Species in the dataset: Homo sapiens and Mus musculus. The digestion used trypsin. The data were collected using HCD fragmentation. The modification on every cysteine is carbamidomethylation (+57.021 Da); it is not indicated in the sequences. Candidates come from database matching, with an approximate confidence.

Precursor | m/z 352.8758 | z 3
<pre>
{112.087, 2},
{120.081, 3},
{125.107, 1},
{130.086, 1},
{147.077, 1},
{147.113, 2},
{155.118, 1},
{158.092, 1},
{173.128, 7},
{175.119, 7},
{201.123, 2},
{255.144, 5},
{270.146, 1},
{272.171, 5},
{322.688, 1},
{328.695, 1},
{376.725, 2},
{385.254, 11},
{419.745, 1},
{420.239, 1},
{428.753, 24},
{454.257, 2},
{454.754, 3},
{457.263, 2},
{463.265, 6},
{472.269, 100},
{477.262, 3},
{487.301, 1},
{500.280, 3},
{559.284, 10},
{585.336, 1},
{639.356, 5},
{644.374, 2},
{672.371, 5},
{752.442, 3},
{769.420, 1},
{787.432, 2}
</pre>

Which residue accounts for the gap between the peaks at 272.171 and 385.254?
The residue mass of leucine or isoleucine (L/I) is 113.084, which matches the gap of 113.083.

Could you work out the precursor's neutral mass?
Subtract 1.00728 from the m/z and multiply the result by 3: 1055.606 Da.

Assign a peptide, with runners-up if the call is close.
LSSLRDIPR
Confidence: almost certain, 99%

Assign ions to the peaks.
ion	m/z
y1	175.12
y2	272.17
y3	385.25
y4	500.28
y5²⁺	328.70
y7²⁺	428.75
y8²⁺	472.27
b2	201.12
b6	672.37
y1-NH3	158.09
y2-NH3	255.14
y5-NH3	639.36
y6-NH3	752.44
y6-NH3²⁺	376.73
y7-H2O²⁺	419.75
y7-NH3²⁺	420.24
y8-H2O²⁺	463.27
b3-H2O	270.15
a2	173.13
a6	644.37
imm(R-NH3)	112.09

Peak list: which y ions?
y1, y2, y3, y4, y5, y7 and y8.

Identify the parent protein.
Neurocan core protein (Ncan, P55066, Mus musculus), residues 66 to 74.

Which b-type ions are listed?
b2 and b6.

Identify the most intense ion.
The signal at m/z 472.269 corresponds to y8²⁺, namely the last 8 residues (SSLRDIPR), charge 2+.